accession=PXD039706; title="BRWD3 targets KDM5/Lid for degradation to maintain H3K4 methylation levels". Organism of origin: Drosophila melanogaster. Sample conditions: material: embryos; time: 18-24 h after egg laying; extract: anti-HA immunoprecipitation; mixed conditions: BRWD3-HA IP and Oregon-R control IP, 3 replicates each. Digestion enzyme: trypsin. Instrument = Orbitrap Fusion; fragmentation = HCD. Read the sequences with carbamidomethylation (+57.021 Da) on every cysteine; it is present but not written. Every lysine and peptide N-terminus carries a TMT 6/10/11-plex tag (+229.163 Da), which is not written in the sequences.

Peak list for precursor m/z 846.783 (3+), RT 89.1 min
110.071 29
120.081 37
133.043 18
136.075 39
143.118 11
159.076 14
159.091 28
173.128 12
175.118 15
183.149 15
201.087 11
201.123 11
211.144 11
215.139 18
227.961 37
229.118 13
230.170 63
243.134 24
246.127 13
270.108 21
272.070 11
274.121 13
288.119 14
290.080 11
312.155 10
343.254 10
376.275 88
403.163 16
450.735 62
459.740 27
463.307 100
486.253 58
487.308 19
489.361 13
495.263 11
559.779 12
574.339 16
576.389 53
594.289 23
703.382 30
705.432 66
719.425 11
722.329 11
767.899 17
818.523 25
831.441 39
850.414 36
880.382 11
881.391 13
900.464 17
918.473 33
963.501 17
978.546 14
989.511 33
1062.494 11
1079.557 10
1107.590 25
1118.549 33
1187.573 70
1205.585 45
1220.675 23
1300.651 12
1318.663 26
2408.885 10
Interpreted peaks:
376.275  y1 +K
463.307  y2 +S
576.389  y3 +I
705.432  y4 +E
818.523  y5 +L
978.546  y6 +C
1107.590  y7 +E
1220.675  y8 +L
487.308  b3 +TVG
574.339  b4 +S
703.382  b5 +E
831.441  b6 +Q
918.473  b7 +S
989.511  b8 +A
1118.549  b9 +E
1205.585  b10 +S
1318.663  b11 +I
900.464  b7-H2O
1187.573  b10-H2O
1300.651  b11-H2O
159.076  internal SA
173.128  internal SI-CO
201.087  internal AE
201.123  internal SI
215.139  internal LE-CO
243.134  internal LE
246.127  internal CL-CO
270.108  internal SAE-H2O
272.070  internal EC-H2O
274.121  internal CL
288.119  internal SAE
290.080  internal EC
403.163  internal LEC
133.043  immonium C(cam)
230.170  tag ion
Top hit: TVGSEQSAESILECLEISK (99%)
Formula: C102[13C]8H186N24[15N]2O39S
Theoretical neutral mass: 2537.3300 Da
Matched intensity: 63%
Precursor neutral mass: 2537.327 Da
Stretches of unproven order: T1-G3